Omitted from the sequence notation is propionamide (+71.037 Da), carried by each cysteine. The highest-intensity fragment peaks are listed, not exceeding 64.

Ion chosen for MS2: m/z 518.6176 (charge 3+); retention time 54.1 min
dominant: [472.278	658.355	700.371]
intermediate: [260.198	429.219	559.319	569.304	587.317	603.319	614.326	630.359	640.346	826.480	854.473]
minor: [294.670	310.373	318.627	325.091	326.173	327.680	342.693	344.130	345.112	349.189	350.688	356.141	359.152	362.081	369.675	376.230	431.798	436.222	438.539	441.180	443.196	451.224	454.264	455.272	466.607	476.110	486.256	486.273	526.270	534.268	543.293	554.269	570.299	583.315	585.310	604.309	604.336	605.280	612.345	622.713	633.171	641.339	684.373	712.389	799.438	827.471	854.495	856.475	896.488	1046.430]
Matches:
  SRLQ[+0.9840]TAPVPMPDLK [85%]
Modified residues: deamidation on Q4
Chemical formula: C68H116N18O21S
Calculated monoisotopic mass: 1552.8283 Da
Error: +1.7 ppm
Bond coverage: 8 of 13
Source protein: Microtubule-associated protein tau (MAPT, P10636)
Position in protein: 558-571
Species: Homo sapiens
Neutral mass: 1552.831 Da
Order taken from the database: S1-Q4, P11-D12, L13-K14
Ions assigned: 260.198 (y_2); 326.173 (int. PDL); 344.130 (int. MPD); 350.688 (y_6²⁺); 441.180 (int. PMPD); 454.264 (y_4-H2O); 472.278 (y_4); 486.273 (b_4); 526.270 (y_10-NH3²⁺); 554.269 (int. PMPDL); 559.319 (a_5); 569.304 (b_5-H2O); 570.299 (b_5-NH3); 585.310 (y_5-H2O); 587.317 (b_5); 603.319 (y_5); 630.359 (a_6); 640.346 (b_6-H2O); 658.355 (b_6); 700.371 (y_6); 799.438 (y_7); 826.480 (a_8); 854.473 (b_8); 896.488 (y_8)

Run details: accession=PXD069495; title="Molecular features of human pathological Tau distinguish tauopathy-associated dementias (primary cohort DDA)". Biological source: Homo sapiens. Conditions of this sample: material: cerebral cortex; clinical group: Alzheimer disease; extract: sarkosyl-insoluble fraction. The digestion used trypsin. Instrument used: timsTOF Pro.